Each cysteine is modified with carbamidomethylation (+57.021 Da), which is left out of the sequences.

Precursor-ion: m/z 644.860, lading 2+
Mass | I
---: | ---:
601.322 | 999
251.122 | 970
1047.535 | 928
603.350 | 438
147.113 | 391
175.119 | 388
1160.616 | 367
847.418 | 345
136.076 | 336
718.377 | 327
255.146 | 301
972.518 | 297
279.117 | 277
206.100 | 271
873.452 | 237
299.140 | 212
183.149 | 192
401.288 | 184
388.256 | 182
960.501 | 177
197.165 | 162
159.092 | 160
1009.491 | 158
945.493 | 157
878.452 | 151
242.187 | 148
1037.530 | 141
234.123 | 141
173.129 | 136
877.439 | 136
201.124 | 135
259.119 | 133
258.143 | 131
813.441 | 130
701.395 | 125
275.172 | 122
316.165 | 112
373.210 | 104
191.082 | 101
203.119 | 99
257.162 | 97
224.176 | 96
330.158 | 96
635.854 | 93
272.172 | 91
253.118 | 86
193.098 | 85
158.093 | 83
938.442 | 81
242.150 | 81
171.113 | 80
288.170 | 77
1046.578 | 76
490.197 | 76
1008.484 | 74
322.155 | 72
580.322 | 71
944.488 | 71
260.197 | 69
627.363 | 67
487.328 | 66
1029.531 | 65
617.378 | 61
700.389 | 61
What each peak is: 158.09 [y1-NH3], 175.12 [y1], 224.18 [b2-H2O], 242.19 [b2], 401.29 [y3], 603.35 [y5], 635.85 [prec-H2O(2+)], 718.38 [y6], 847.42 [y7], 960.50 [y8], 1029.53 [y9-H2O], 1047.54 [y9], 1160.62 [y10]
Possible identities:
  KLSIEN(+0.98)SDLLR | 99%
Modifications: deamidation on N6 | Calculated mass: 1287.7034 Da | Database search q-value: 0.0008 | Observed mass: 1287.705 Da

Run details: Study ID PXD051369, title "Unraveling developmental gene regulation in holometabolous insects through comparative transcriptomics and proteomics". The analysed material came from Bombyx mori. Recorded for this sample: material: whole animal; time: pupa, day 3 post-pupation; stage: pupa. Enzyme: trypsin. Run on Orbitrap Exploris 480, fragmented with HCD.